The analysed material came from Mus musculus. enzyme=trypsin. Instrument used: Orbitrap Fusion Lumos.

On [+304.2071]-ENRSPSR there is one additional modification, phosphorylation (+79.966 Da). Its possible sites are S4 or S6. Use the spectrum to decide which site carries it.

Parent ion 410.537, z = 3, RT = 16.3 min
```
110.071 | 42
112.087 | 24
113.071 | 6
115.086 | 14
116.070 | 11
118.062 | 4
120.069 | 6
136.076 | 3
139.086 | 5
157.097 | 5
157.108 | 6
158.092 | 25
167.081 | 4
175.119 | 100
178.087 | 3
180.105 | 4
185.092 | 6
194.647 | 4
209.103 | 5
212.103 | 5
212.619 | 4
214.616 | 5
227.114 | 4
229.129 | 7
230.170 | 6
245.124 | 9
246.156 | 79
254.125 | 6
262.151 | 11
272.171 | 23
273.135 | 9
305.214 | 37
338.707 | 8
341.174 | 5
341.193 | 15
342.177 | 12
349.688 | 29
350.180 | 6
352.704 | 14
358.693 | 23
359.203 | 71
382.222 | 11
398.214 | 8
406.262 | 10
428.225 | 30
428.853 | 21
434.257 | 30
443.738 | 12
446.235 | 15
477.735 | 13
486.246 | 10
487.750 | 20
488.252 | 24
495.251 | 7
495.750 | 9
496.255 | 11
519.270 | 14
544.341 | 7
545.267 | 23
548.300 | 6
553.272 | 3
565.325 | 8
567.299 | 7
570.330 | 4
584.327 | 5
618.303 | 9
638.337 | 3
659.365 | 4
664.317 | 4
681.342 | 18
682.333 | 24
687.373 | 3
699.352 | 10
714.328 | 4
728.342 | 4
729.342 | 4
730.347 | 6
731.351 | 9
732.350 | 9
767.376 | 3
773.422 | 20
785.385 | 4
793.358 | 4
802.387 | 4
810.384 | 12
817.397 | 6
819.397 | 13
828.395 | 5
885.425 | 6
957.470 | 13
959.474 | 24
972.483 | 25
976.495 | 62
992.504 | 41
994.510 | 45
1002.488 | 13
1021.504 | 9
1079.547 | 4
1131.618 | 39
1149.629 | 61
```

y3++ at 180.105, y2 at 262.151 and y3 at 359.203 will fit S4 but will not fit S6. The answer is S4, corresponding to [+304.2071]-ENRS[+79.9663]PSR.

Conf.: secure
Peak identities: 112.087 [imm(R-NH3)], 157.108 [y1-H2O], 158.092 [y1-NH3], 175.119 [y1], 180.105 [y3++], 214.616 [y4-H3PO4++], 245.124 [y2-NH3], 262.151 [y2], 305.214 [cleaved tag], 341.193 [y3-H2O], 342.177 [y3-NH3], 349.688 [y6-H3PO4++], 352.704 [b3++], 359.203 [y3], 406.262 [a1], 428.225 [y4-H3PO4], 434.257 [b1], 548.300 [b2], 584.327 [y5-H3PO4], 687.373 [b3-NH3], 773.422 [b4-H3PO4]